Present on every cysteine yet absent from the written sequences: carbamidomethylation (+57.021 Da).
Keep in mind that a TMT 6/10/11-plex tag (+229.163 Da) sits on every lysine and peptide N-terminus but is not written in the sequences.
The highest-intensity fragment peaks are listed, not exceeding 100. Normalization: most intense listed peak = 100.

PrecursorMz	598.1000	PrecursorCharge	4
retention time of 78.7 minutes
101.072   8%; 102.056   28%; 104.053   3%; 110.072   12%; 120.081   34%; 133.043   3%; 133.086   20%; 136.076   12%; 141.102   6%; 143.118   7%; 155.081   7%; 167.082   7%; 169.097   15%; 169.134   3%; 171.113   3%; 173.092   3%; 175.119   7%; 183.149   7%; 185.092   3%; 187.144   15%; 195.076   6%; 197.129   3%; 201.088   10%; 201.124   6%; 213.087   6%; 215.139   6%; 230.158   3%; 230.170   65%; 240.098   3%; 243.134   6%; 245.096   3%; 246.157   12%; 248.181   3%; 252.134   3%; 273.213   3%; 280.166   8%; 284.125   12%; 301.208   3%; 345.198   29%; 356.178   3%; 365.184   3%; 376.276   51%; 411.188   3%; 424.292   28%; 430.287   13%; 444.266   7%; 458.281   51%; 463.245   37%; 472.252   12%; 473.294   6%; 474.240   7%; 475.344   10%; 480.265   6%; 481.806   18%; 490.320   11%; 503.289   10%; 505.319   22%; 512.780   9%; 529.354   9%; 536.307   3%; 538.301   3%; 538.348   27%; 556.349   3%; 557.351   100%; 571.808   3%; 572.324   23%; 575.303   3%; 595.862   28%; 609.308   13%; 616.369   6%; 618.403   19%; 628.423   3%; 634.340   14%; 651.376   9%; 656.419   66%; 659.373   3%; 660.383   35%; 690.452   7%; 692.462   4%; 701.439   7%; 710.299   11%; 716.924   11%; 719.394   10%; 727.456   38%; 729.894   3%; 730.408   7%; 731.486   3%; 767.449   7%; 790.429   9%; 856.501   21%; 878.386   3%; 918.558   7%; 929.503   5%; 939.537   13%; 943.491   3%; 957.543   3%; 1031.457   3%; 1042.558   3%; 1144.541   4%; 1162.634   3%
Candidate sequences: {"DIVVAETLEDLDKNK": "99%"}
Monoisotopic mass: 2388.3720 Da
Backbone bonds with an ion: 14 of 14
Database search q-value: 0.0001
Precursor neutral mass: 2388.371 Da
Fragment matches:
* 557.35 = b3
* 656.42 = b4
* 230.17 = intact tag
* 458.28 = b2
* 376.28 = y1
* 727.46 = b5
* 660.38 = y7 2+
* 345.20 = b1
* 424.29 = y3 2+
* 102.06 = E immonium
* 595.86 = y6 2+
* 538.35 = y5 2+
* 856.50 = b6
* 481.81 = y4 2+
* 187.14 = int TL-CO
* 430.29 = a2
* 939.54 = b7-H2O
* 490.32 = y2
* 716.92 = y8 2+
* 201.09 = int AE
* 529.35 = a3
* 651.38 = y7-H2O 2+
* 767.45 = y9 2+
* 143.12 = int VA-CO
* 243.13 = int LE
* 473.29 = y2-NH3
* 215.14 = int TL
* 628.42 = a4
* 957.54 = b7
* 173.09 = int AE-CO
* 171.11 = int VA
* 197.13 = int TL-H2O

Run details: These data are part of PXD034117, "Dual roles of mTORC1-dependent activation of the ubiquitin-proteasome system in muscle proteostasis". Species sampled: Mus musculus. Sample details: material: skeletal muscle. Proteolysis was carried out with trypsin. MS used: Q Exactive HF.